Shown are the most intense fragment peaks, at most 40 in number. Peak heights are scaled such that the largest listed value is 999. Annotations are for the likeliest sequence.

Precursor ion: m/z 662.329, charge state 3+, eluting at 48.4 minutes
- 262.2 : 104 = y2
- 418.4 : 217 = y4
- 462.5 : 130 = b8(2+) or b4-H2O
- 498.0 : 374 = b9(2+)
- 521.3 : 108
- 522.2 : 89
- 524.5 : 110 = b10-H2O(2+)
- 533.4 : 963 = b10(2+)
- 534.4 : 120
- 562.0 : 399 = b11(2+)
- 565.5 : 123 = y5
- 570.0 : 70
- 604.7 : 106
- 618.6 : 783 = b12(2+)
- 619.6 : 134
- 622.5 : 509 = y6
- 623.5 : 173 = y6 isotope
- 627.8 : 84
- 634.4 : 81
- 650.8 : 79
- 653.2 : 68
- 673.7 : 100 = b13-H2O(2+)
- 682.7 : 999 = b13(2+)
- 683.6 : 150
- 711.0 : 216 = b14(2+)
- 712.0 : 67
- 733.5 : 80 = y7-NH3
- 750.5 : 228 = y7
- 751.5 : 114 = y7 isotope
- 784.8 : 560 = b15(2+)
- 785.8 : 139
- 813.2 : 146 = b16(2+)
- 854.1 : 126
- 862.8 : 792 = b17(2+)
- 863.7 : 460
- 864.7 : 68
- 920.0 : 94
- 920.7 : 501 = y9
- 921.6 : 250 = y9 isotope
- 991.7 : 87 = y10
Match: ERPPE(cam)EGAAAGLQGFGVDK
Certainty: speculative
Lower-ranked matches: ERPPEE(cam)GAAAGLQGFGVDK [speculative]; E(cam)RPPEEGAAAGLQGFGVDK [speculative]; (cam)-ERPPEEGAAAGLQGFGVDK [speculative]
Positional isomers that this scan does not fully resolve.

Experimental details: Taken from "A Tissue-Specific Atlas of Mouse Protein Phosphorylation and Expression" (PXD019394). The biological material was derived from Mus musculus. Protein cleavage by trypsin. The fragmentation method was CID, and the measurements were made on LTQ Orbitrap. Fragment masses are of low resolution, good to about 0.5 m/z.